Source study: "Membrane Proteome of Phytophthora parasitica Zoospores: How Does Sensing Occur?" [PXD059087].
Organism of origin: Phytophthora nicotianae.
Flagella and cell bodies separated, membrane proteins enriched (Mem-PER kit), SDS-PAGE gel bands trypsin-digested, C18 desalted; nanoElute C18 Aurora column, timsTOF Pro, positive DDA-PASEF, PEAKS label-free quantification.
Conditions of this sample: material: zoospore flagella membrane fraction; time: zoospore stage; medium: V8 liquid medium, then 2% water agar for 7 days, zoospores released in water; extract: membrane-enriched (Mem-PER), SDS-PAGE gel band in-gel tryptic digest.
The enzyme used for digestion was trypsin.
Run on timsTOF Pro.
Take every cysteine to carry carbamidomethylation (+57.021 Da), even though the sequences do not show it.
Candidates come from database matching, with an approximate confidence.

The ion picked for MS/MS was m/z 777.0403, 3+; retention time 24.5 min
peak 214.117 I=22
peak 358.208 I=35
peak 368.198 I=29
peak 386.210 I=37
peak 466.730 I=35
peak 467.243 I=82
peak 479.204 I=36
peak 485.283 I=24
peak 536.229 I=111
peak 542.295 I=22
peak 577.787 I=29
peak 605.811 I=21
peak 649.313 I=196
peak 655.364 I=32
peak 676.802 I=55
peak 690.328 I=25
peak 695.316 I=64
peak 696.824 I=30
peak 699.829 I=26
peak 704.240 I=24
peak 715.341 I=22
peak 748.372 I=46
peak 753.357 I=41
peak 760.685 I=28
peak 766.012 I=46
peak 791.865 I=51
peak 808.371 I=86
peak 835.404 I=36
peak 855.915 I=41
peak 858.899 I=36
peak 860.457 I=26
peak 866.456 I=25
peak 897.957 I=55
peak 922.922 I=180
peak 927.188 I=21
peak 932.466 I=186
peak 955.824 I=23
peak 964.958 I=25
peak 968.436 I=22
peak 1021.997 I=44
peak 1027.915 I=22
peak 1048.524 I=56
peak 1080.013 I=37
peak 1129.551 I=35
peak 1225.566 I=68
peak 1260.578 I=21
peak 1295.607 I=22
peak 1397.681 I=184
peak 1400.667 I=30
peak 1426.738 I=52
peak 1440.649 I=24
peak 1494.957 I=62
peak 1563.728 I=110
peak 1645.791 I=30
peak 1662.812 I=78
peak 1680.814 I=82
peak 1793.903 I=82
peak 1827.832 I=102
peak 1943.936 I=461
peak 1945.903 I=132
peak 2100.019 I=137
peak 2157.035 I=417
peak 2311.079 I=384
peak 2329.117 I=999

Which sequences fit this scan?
{"ATGGVVQTSVHDMNPSVLGSCGR": 0.99}

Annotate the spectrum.
parent (2329.117) | y18 (1943.936) | y21 (2157.035) | y6 (649.313) | y9 (932.466) | b14 (1397.681) | y17^2 (922.922) | y20 (2100.019) | y5 (536.229) | b16-18 (1563.728) | y17-17 (1827.832) | y15^2 (808.371) | b17 (1680.814) | b18 (1793.903) | b17-18 (1662.812) | y7 (748.372) | y19^2 (1021.997) | b5 (386.210) | y4 (479.204) | y8 (835.404) | y16^2 (858.899) | a5 (358.208) | y9^2 (466.730) | y22^2 (1129.551) | b5-18 (368.198) | b14-18^2 (690.328) | b6 (485.283)